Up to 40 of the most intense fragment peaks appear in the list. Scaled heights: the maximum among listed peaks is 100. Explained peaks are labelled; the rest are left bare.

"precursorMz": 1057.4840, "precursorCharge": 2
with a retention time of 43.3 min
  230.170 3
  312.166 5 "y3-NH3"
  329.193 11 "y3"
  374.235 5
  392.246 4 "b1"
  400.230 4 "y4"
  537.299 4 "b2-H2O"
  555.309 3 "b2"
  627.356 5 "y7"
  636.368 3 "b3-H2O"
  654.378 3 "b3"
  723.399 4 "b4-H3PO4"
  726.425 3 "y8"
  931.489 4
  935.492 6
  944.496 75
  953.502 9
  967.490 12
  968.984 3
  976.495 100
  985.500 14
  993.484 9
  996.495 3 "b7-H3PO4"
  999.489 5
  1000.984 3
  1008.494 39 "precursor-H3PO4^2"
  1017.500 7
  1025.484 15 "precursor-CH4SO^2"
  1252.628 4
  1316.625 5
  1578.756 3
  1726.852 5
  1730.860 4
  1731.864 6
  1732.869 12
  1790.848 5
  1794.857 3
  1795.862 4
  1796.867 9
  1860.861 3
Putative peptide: [+304.2071]-SYVS[+79.9663]SGEM[+15.9949]M[+15.9949]VGGLAPGR
Match probability: 75%
Next best: [+304.2071]-SYVSS[+79.9663]GEM[+15.9949]M[+15.9949]VGGLAPGR [25%]
From protein: Glial fibrillary acidic protein (GFAP, P14136)
Observed mass: 2112.953 Da

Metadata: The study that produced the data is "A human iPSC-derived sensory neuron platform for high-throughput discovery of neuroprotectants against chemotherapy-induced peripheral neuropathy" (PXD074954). This one is from Homo sapiens. Experimental condition: run type: fraction series; extract: Fe-NTA phosphopeptide enrichment; fraction: 4. Peptides were generated by digestion with trypsin. Tandem mass spectra were obtained on Orbitrap Ascend by means of HCD fragmentation.